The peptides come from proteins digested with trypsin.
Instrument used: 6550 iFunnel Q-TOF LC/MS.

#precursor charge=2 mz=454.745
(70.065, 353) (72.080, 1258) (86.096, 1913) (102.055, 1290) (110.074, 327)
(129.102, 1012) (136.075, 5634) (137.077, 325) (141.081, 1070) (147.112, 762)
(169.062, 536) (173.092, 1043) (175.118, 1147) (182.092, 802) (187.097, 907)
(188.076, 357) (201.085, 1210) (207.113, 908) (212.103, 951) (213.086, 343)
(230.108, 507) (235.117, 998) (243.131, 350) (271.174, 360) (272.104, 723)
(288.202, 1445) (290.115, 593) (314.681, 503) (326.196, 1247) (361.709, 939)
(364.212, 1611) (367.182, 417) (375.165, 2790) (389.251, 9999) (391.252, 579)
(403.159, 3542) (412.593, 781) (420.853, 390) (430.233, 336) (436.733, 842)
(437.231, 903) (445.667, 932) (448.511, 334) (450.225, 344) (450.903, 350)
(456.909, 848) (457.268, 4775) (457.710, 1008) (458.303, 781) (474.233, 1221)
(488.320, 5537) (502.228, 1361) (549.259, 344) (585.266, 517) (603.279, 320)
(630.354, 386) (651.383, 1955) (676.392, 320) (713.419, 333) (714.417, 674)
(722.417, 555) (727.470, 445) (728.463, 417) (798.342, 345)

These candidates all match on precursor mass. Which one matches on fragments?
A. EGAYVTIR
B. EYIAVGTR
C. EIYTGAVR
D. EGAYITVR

A
Matched b and y ions per candidate: 8 for A, 1 for B, 2 for C and 6 for D.

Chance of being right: 0.99
Marked peaks: imm(V) (72.08); imm(L/I) (86.10); a1 (102.06); imm(Y) (136.08); imm(Y) isotope (137.08); b2-H2O (169.06); y1 (175.12); y2-NH3 (271.17); y2 (288.20); y5 2+ (326.20); y6 2+ (361.71); y3 (389.25); b4-H2O (403.16); y4 (488.32); b5-H2O (502.23); b6-H2O (603.28); y5 (651.38); y6 (722.42)